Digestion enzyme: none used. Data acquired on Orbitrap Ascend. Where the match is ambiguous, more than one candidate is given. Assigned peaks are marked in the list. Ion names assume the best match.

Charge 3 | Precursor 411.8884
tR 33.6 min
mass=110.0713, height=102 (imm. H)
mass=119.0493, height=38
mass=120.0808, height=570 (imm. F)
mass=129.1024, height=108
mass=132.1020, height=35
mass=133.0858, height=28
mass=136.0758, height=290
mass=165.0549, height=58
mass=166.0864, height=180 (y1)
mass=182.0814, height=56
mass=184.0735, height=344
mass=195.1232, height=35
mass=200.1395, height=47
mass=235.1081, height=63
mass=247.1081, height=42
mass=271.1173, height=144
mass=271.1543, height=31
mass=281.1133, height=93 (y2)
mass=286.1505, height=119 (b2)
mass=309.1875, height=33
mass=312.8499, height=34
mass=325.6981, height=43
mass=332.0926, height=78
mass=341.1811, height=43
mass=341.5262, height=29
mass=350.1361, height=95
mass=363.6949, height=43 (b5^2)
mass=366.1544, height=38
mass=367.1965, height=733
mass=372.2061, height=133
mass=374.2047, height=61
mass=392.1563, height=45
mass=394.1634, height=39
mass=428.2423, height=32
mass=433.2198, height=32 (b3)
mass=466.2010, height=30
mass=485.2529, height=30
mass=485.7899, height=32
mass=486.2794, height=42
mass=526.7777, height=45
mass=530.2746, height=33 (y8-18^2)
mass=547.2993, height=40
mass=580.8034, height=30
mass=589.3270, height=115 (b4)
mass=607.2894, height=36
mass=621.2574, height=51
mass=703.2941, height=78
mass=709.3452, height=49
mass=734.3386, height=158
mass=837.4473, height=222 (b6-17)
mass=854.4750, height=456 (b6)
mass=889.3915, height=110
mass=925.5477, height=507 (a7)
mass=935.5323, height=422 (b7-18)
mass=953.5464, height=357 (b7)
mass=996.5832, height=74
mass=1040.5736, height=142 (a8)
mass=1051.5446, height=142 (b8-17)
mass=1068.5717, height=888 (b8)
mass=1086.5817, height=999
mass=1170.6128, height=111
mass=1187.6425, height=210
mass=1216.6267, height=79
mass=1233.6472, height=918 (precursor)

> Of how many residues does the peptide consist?
Its length is 9 residues.

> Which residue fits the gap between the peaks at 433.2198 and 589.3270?
The observed gap, 156.1072, agrees with the residue mass of arginine (R), 156.1011.

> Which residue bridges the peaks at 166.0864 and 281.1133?
With a residue mass of 115.0269, aspartate (D) matches the gap of 115.0269.

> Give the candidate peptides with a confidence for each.
REFRHKVDF
Assignment confidence: near certain, 99%

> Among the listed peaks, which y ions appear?
y1 and y2.

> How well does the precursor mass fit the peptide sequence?
Error +1.6 ppm vs. calculated m/z 411.8878.